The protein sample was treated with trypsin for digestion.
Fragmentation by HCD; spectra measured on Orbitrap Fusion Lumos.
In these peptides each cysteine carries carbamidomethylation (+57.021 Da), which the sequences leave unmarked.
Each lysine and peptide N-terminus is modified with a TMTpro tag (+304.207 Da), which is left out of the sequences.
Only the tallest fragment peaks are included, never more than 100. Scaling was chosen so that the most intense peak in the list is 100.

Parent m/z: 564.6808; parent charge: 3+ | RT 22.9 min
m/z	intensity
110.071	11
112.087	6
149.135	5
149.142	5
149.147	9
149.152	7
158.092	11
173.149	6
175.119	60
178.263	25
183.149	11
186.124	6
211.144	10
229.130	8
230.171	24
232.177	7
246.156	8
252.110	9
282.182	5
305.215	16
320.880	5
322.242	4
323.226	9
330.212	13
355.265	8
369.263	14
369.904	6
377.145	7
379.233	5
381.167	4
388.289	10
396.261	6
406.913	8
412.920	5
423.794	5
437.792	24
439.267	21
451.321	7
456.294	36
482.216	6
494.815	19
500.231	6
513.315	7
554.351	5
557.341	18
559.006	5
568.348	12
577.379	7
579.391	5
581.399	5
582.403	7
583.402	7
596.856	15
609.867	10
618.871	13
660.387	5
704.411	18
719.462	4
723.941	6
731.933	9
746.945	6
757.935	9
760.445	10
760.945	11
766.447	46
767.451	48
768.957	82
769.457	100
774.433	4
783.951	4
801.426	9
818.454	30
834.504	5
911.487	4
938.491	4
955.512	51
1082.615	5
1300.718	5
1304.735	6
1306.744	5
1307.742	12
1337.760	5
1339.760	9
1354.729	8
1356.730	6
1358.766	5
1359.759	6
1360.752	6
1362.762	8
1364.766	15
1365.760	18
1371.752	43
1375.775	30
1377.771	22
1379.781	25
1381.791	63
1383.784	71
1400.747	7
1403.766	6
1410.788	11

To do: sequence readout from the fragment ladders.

Precursor m/z = 564.6808, charge = 3+, neutral mass = 1691.021 Da.

y series, read from the C-terminus, starting from water plus a proton (19.018):
y1 175.119: +156.101 = R
y2 246.156: +71.037 = A
y4 456.294: +210.138 = a gap that could be L/I + P
y5 557.341: +101.047 = T
y6 704.411: +147.070 = F
y7 818.454: +114.043 = N
y8 955.512: +137.058 = H
From the last y ion up to MH+: 736.52 = K(+304.21) with the terminal +304.21

These steps get as far as KHNFT[210.138 Da]AR, leaving the gaps open.

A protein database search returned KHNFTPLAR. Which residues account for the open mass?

PL weighs 210.137, for the gap of 210.138.
Whole peptide: calculated 1691.013 Da, measured 1691.021.

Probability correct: 0.99
Explained peaks: 110.071 (immonium H) | 112.087 (immonium R-NH3) | 158.092 (y1-NH3) | 175.119 (y1) | 229.130 (y2-NH3) | 246.156 (y2) | 282.182 (int PLA) | 305.215 (whole tag) | 369.263 (b1^2+) | 437.792 (b2^2+) | 439.267 (y4-NH3) | 456.294 (y4) | 494.815 (b3^2+) | 557.341 (y5) | 559.006 (precursor-NH3^3+) | 568.348 (b4^2+) | 609.867 (b5-H2O^2+) | 618.871 (b5^2+) | 704.411 (y6) | 723.941 (b7^2+) | 801.426 (y7-NH3) | 818.454 (y7) | 938.491 (y8-NH3) | 955.512 (y8)